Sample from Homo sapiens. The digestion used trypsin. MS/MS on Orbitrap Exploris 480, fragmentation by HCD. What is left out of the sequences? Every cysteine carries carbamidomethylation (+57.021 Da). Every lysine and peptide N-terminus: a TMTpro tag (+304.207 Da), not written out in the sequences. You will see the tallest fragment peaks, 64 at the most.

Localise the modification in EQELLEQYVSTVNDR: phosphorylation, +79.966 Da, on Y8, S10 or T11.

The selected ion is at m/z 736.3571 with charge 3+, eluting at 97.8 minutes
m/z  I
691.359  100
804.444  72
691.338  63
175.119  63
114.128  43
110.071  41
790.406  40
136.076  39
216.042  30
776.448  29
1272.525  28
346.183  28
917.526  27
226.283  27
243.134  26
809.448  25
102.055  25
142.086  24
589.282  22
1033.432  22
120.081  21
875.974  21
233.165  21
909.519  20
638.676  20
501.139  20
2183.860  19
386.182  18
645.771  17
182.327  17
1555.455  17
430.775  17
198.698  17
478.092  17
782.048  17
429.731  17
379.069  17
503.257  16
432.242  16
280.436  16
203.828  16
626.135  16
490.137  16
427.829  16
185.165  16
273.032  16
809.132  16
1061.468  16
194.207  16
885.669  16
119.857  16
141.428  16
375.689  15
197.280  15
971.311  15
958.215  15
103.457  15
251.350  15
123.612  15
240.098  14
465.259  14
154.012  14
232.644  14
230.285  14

A modification at Y8 accounts for y(6)+ at 691.338 and y(7)+ at 790.406, whereas one at S10 does not. Localization to Y8 is in line with y(6)+ at 691.338 and y(7)+ at 790.406; localization to T11 is not. EQELLEQY(ph)VSTVNDR, modified at Y8.

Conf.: very high
Fragment ions: [(175.119, "y(1)+"), (503.257, "y(4)+"), (691.338, "y(6)+"), (790.406, "y(7)+"), (1033.432, "y(8)+"), (645.771, "y(10)++"), (691.359, "b(3)+"), (804.444, "b(4)+"), (917.526, "b(5)+"), (386.182, "y(3)-H2O+"), (1272.525, "y(10)-H2O+"), (776.448, "a(4)+"), (501.139, "int. EQY(ph)"), (102.055, "imm(E)"), (136.076, "imm(Y)"), (216.042, "imm(Y(ph))")]